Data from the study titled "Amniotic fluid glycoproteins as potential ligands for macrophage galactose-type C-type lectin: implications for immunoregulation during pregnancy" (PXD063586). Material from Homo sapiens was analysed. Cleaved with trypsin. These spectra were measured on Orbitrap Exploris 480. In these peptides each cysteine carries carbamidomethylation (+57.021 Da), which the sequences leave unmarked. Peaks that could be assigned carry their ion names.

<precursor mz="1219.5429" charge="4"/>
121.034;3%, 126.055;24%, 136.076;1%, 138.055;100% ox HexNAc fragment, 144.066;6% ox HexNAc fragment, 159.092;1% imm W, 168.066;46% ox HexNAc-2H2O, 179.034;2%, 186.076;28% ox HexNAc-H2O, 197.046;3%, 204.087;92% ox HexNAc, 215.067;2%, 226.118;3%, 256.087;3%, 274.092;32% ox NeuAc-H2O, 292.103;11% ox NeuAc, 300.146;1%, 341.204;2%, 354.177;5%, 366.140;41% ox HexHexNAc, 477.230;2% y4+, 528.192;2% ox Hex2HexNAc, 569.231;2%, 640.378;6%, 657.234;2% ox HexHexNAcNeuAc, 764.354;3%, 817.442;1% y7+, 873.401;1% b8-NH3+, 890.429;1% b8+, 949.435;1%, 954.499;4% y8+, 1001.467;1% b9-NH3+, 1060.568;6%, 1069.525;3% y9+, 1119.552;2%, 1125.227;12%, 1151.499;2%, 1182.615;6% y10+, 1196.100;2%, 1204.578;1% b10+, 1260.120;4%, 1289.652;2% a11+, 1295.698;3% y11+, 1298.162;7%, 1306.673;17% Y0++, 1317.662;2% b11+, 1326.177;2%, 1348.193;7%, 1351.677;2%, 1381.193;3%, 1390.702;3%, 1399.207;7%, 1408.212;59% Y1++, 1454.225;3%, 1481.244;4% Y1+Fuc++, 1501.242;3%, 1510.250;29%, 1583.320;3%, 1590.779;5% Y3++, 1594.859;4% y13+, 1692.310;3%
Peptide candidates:
#1 AFEN(HexNAc5Hex5Fuc1NeuAc1)VTDLQWLILDHNLLENSK, 0.90
PTMs: an N-glycan of composition HexNAc5Hex5Fuc1NeuAc1 on N4
Error: -0.0 ppm
Intensity explained: 75%
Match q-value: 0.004
Protein match: Lumican (LUM, P51884)
Protein's organism: Homo sapiens
Neutral mass: 4874.142 Da